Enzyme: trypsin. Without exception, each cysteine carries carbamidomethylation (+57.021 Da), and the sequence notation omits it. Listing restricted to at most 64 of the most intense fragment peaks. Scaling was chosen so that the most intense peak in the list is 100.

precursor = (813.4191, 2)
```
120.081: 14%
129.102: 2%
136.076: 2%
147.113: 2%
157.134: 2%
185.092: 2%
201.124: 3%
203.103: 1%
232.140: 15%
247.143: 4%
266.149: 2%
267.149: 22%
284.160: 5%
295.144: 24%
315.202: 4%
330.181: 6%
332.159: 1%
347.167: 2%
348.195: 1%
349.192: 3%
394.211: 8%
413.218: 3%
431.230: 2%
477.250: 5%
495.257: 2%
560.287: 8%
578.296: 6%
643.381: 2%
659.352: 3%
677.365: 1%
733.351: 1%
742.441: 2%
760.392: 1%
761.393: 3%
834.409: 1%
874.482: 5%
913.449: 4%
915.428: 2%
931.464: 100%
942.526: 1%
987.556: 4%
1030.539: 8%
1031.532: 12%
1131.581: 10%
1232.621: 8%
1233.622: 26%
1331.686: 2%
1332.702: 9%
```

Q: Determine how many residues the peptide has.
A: 14 residues in total.

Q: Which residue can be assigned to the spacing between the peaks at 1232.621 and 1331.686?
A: The residue mass of valine (V) is 99.068, which matches the gap of 99.065.

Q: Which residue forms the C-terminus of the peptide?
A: Arginine, R.

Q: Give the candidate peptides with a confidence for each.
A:
#1 FFVTTVPTSWLDGR, 99%

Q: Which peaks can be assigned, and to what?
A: 232.140: y2 | 347.167: y3 | 733.351: y6 | 834.409: y7 | 931.464: y8 | 1030.539: y9 | 1131.581: y10 | 1232.621: y11 | 1331.686: y12 | 295.144: b2 | 394.211: b3 | 495.257: b4 | 913.449: y8-18 | 477.250: b4-18 | 578.296: b5-18 | 677.365: b6-18 | 267.149: a2 | 185.092: TT-18 internal | 201.124: VT internal | 203.103: TT internal | 247.143: FV internal | 120.081: Imm-F

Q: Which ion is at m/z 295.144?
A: That peak, m/z 295.144, is b2: the first 2 residues (FF), charge 1+.

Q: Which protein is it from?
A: Peptidyl-prolyl cis-trans isomerase (SMACR_01404, A0A8S8ZUD7), residues 167 to 180.

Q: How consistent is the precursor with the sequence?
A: The error is -0.8 ppm, given a calculated m/z of 813.4197.

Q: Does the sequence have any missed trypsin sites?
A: None.